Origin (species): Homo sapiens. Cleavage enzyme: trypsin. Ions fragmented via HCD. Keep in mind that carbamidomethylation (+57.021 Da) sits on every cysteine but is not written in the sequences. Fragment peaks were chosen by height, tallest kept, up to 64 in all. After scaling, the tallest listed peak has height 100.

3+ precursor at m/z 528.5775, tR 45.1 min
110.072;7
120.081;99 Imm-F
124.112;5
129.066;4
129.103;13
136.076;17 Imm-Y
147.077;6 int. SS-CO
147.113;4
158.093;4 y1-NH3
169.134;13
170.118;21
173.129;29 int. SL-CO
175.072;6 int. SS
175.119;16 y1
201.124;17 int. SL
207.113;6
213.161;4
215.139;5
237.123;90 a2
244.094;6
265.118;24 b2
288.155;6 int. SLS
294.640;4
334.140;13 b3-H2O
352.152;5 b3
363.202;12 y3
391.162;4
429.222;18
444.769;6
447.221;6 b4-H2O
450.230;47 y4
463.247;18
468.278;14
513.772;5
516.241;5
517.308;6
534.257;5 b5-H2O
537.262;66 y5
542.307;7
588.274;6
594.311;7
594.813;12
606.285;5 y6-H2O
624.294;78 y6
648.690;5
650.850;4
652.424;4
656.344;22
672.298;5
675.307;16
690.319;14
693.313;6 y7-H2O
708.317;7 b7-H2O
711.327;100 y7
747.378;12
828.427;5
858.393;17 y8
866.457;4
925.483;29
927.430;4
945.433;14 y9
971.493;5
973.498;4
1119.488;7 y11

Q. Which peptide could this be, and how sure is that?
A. TYSLSSSFSSSSSTR
Confidence: 0.99

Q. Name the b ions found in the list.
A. b2 and b3.

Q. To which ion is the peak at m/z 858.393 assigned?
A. The peak at m/z 858.393 comes from y8, that is, the last 8 residues (FSSSSSTR), charge 1+.